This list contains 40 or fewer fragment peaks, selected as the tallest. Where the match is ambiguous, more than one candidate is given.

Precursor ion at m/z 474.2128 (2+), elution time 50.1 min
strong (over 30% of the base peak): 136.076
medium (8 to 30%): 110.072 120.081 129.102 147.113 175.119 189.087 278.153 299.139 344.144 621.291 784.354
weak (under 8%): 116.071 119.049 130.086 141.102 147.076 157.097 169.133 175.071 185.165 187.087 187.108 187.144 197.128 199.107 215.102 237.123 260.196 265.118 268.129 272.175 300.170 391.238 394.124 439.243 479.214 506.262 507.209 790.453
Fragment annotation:
129.10	y1-H2O
130.09	y1-NH3
136.08	immonium Y
147.11	y1
278.15	y2
299.14	a2
344.14	internal DDL
391.24	y3
394.12	internal YDD
506.26	y4
507.21	internal YDDL
621.29	y5
784.35	y6
Match: YYDDLMK [99%]
Calculated mass: 946.4106 Da
Share of listed intensity explained: 64%
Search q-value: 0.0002
Protein: Thiamine thiazole synthase (A0A0F7SY35)
Protein positions: 84-90
Order taken from the database: none

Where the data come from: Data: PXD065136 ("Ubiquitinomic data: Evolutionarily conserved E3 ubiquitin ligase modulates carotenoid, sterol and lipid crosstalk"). Taxonomy: Phaffia rhodozyma. Sample conditions: strain: CBS 6938; genotype: wild type; material: cells; time: 12 h culture; extract: K-ε-GG ubiquitin remnant peptide enrichment. Proteins were cut into peptides with trypsin. The instrument was Q Exactive HF-X, and the fragmentation method was HCD.